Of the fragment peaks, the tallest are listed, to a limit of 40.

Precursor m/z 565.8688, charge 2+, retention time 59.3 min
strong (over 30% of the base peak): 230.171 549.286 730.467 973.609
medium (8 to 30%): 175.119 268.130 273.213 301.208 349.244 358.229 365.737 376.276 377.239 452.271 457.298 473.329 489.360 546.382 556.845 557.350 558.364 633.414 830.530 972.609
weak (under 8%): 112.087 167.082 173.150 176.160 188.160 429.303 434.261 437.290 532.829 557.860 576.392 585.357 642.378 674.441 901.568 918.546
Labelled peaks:
m/z 230.171: cleaved tag
m/z 273.213: a1
m/z 301.208: b1
m/z 358.229: b2
m/z 376.276: y1
m/z 429.303: a3
m/z 457.298: b3
m/z 489.360: y2
m/z 546.382: y3
m/z 585.357: b4
m/z 642.378: b5
m/z 674.441: y4
m/z 830.530: y6
Leading candidate: [+229.1629]-AGVQGIK[+229.1629]
Match probability: 99%
Lower-ranked matches: n/a
Modified residues: a TMT 6/10/11-plex tag on the N-terminus and a TMT 6/10/11-plex tag on K7 | Mass error: +0.5 ppm | Bond coverage: 6 of 6 | From protein: Small ribosomal subunit protein uS3 (rpsC, Q31L13) | Location: 147-153 | Species: Synechococcus elongatus | Observed mass: 1129.723 Da | Order not shown by the fragments: none

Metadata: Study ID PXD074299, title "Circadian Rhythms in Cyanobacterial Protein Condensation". The sample originates from Synechococcus elongatus PCC 7942 = FACHB-805. Recorded for this sample: strain: PCC 7942; time: dusk; extract: soluble supernatant fraction. Enzyme used for proteolysis: trypsin. Fragmentation by HCD; spectra measured on Orbitrap Fusion Lumos.